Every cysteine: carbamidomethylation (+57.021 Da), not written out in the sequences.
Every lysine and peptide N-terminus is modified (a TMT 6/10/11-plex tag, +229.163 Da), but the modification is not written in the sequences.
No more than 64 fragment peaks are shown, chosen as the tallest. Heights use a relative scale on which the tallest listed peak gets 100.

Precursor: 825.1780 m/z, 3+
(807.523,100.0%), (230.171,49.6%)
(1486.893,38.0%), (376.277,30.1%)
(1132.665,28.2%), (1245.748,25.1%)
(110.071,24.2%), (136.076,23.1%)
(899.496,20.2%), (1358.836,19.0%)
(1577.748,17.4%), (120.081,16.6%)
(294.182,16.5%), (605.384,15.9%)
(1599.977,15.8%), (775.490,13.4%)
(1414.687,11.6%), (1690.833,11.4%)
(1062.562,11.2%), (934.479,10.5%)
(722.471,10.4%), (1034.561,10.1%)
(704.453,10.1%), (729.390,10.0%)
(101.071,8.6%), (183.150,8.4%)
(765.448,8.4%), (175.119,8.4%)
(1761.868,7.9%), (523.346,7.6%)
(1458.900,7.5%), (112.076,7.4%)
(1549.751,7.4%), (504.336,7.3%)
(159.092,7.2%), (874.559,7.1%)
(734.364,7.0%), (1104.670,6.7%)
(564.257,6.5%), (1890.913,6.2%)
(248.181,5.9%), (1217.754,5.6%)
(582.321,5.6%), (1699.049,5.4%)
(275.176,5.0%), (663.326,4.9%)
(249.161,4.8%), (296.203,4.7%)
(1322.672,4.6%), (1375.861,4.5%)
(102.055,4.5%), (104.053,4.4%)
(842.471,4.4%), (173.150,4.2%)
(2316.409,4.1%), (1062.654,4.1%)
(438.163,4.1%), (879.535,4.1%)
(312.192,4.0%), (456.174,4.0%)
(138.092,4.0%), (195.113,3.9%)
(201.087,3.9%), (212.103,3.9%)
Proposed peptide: SLEKSELIQLVAVTQK
Certainty: very high
Calculated monoisotopic mass: 2472.5136 Da; Precursor error: -0.6 ppm; Intensity explained: 39%; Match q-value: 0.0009; Species: Homo sapiens; Neutral mass: 2472.512 Da
Interpreted peaks:
(807.523,100.0%) "?", (230.171,49.6%) "whole tag"
(1486.893,38.0%) "b9", (376.277,30.1%) "y1"
(1132.665,28.2%) "b6", (1245.748,25.1%) "b7"
(110.071,24.2%) "?", (136.076,23.1%) "?"
(899.496,20.2%) "?", (1358.836,19.0%) "b8"
(1577.748,17.4%) "?", (120.081,16.6%) "?"
(294.182,16.5%) "?", (605.384,15.9%) "y3"
(1599.977,15.8%) "b10", (775.490,13.4%) "y5"
(1414.687,11.6%) "?", (1690.833,11.4%) "?"
(1062.562,11.2%) "?", (934.479,10.5%) "?"
(722.471,10.4%) "?", (1034.561,10.1%) "?"
(704.453,10.1%) "y4", (729.390,10.0%) "?"
(101.071,8.6%) "imm(Q)", (183.150,8.4%) "?"
(765.448,8.4%) "?", (175.119,8.4%) "?"
(1761.868,7.9%) "?", (523.346,7.6%) "?"
(1458.900,7.5%) "a9", (112.076,7.4%) "?"
(1549.751,7.4%) "?", (504.336,7.3%) "y2"
(159.092,7.2%) "?", (874.559,7.1%) "y6"
(734.364,7.0%) "?", (1104.670,6.7%) "a6"
(564.257,6.5%) "?", (1890.913,6.2%) "?"
(248.181,5.9%) "?", (1217.754,5.6%) "a7"
(582.321,5.6%) "?", (1699.049,5.4%) "b11"
(275.176,5.0%) "?", (663.326,4.9%) "?"
(249.161,4.8%) "?", (296.203,4.7%) "?"
(1322.672,4.6%) "?", (1375.861,4.5%) "?"
(102.055,4.5%) "imm(E)", (104.053,4.4%) "?"
(842.471,4.4%) "?", (173.150,4.2%) "?"
(2316.409,4.1%) "?", (1062.654,4.1%) "?"
(438.163,4.1%) "?", (879.535,4.1%) "?"
(312.192,4.0%) "?", (456.174,4.0%) "?"
(138.092,4.0%) "?", (195.113,3.9%) "?"
(201.087,3.9%) "?", (212.103,3.9%) "?"

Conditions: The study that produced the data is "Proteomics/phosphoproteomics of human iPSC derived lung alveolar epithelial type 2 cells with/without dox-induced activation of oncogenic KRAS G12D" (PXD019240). The biological source of the sample is Homo sapiens. Conditions of this sample: strain: iPSC line with NKX2-1 GFP and SFTPC tdTomato reporters; material: iPSC-derived alveolar epithelial type 2 cells; genotype: doxycycline-inducible KRAS G12D in AAVS1; extract: whole proteome; tmt mix: doxycycline vs vehicle. The proteins were cleaved with trypsin. Note that the instrument was Q Exactive HF-X. The peak lists were processed by MaxQuant, which moves fragments of known charge to their 1+ m/z.